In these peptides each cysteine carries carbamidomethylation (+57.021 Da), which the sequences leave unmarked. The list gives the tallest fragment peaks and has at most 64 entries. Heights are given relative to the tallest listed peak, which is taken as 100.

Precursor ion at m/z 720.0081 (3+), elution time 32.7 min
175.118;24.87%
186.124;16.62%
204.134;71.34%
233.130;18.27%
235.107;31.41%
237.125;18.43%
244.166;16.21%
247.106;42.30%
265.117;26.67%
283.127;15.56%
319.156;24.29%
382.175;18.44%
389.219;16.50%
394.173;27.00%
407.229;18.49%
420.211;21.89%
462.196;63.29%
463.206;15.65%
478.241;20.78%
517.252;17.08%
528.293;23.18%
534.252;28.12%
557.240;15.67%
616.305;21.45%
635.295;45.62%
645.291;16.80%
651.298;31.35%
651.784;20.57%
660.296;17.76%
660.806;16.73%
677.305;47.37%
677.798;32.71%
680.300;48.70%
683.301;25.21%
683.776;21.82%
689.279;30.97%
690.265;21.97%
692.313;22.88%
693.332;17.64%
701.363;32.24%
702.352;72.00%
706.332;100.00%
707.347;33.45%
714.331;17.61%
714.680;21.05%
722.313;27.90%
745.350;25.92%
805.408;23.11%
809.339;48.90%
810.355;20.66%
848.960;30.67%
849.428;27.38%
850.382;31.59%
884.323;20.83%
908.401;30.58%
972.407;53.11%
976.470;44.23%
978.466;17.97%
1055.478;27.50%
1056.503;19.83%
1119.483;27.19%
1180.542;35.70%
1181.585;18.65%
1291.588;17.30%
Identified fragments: y2-H2O at 186.124, y2 at 204.134, y3 at 319.156, int. PYK at 389.219, y4 at 420.211, b3 at 462.196, y5 at 534.252, y6 at 635.295, b11(2+) at 677.305, y7 at 706.332, prec-NH3(3+) at 714.331, b5 at 722.313, y8 at 805.408, y10 at 976.470, b7 at 978.466, y12 at 1180.542, y13-NH3 at 1291.588
Assignment: KW(diox)DPYKQGFGNVATNTDGK
How sure: 0.85
Modifications: dioxidation on W2
Chemical formula: C95H140N26O32
Intensity explained: 33%
Backbone bonds with an ion: 11 of 18
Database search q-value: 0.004
Protein match: Fibrinogen beta chain (FGB, P02675)
Position in protein: 295-313
Species: Homo sapiens
Observed mass: 2157.002 Da
Order not shown by the fragments: K1-D3, P4-Y5, K6-Q7, G8-F9, G10-N11, G18-K19

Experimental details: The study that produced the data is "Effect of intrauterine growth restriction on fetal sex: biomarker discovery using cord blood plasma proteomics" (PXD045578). The analysed material came from Homo sapiens. Sample conditions: material: cord blood plasma. Protease for the digest: trypsin. MS/MS on Orbitrap Fusion Lumos, fragmentation by HCD.